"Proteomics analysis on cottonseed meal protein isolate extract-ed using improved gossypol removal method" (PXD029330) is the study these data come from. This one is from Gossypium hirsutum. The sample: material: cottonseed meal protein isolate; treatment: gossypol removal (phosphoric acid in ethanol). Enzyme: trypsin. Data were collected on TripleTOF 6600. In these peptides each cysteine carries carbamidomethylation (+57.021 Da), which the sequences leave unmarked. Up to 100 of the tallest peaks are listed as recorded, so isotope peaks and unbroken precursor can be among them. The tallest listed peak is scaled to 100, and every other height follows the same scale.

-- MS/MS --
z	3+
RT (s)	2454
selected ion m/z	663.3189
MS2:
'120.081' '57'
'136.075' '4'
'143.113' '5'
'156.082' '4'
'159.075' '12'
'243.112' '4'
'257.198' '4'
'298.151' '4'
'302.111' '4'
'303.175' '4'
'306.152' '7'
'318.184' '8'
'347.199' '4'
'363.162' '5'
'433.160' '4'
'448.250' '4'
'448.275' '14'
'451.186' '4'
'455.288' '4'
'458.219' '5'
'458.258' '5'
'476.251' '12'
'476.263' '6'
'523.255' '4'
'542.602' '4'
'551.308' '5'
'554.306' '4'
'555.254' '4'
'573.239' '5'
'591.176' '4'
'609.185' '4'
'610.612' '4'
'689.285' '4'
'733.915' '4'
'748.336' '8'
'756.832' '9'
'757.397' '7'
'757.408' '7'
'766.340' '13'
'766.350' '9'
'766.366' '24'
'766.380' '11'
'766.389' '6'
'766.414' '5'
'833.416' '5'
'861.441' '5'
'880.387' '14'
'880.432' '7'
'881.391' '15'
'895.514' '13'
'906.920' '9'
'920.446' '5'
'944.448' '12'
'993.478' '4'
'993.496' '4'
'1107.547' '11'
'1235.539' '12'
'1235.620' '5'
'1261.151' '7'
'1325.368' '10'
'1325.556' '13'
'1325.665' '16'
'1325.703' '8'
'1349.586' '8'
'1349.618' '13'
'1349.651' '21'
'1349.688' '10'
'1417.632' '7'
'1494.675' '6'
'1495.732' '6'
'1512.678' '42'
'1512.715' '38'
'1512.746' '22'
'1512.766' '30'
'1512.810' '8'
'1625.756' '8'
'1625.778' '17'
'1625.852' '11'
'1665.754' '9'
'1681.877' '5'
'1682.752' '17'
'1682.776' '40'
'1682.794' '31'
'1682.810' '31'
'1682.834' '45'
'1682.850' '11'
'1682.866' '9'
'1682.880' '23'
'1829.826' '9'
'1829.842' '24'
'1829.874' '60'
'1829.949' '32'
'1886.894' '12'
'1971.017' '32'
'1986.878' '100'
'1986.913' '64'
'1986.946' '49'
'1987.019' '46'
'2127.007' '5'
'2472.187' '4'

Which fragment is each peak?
{"1829.87": "y15", "120.08": "imm(F)", "1512.68": "y12", "1682.79": "y14", "766.37": "y6", "1625.78": "y13", "881.39": "y7 iso1", "880.39": "y7", "1349.62": "y11", "476.25": "b5", "1886.89": "y16", "159.08": "b2", "1107.55": "y9", "756.83": "y12++", "906.92": "y15-NH3++", "1665.75": "y14-NH3", "748.34": "y6-H2O", "1417.63": "b13-NH3", "1494.68": "y12-H2O", "363.16": "b4", "993.48": "y8", "448.25": "a5", "303.18": "y2", "136.08": "imm(Y)"}

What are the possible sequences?
TGFGLYNQNINPDHNQR
Confidence: confident
Also possible: n/a

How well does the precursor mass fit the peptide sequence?
Referenced to the computed m/z of 663.3172, the error is +2.6 ppm.

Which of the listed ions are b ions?
b2, b4 and b5.

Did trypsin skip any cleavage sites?
Zero missed sites.

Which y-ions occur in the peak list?
y2, y6, y7, y8, y9, y11, y12, y13, y14, y15 and y16.